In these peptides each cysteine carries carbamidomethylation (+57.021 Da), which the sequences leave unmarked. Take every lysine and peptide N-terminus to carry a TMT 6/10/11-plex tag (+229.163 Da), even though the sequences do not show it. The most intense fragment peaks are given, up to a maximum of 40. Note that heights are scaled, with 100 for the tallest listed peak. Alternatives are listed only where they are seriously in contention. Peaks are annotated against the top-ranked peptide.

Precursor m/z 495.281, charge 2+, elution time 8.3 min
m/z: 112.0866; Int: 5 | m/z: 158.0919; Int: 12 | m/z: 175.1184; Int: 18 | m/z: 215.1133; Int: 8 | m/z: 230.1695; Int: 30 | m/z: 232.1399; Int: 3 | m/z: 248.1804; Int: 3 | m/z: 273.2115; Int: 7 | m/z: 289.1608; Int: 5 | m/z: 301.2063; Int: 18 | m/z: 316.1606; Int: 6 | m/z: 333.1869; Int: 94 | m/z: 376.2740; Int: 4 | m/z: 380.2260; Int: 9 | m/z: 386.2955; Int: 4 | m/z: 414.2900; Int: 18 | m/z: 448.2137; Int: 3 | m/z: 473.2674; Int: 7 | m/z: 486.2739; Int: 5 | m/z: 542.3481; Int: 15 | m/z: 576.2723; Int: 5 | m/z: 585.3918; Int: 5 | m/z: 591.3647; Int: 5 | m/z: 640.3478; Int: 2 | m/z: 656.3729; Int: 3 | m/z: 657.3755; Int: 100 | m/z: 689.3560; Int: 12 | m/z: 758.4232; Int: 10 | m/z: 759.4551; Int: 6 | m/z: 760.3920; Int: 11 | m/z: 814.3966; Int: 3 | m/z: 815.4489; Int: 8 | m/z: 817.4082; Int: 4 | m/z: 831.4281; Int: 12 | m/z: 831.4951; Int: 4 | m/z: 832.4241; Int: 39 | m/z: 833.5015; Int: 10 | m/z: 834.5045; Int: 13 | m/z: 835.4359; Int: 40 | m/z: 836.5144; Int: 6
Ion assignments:
m/z 175.1184: y1
m/z 232.1399: y2
m/z 333.1869: y3
m/z 448.2137: y4
m/z 576.2723: y5
m/z 689.3560: y6
m/z 301.2063: b1
m/z 414.2900: b2
m/z 542.3481: b3
m/z 657.3755: b4
m/z 758.4232: b5
m/z 815.4489: b6
m/z 158.0919: y1-NH3
m/z 215.1133: y2-NH3
m/z 316.1606: y3-NH3
m/z 640.3478: b4-NH3
m/z 273.2115: a1
m/z 386.2955: a2
m/z 486.2739: prec-H2O++
m/z 112.0866: Imm-R-NH3
m/z 230.1695: cleaved tag
Peptide matches: {"AIQDTGR": "99%"}
Mods: only the fixed ones
Molecular formula: C38[13C]4H73N12[15N]O14
Theoretical neutral mass: 988.5504 Da
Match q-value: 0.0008
From protein: Superoxide dismutase 1 copper chaperone (CTHT_0071390, G0SFM6)
Residues: 60-66
Observed mass: 988.547 Da
Residues whose order the peaks leave open: none

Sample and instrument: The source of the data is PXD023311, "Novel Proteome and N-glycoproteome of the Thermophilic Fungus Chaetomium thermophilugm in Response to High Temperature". Sample source (organism): Thermochaetoides thermophila. Proteins were cut into peptides with trypsin. Note that the data were acquired on Q Exactive Plus with HCD fragmentation.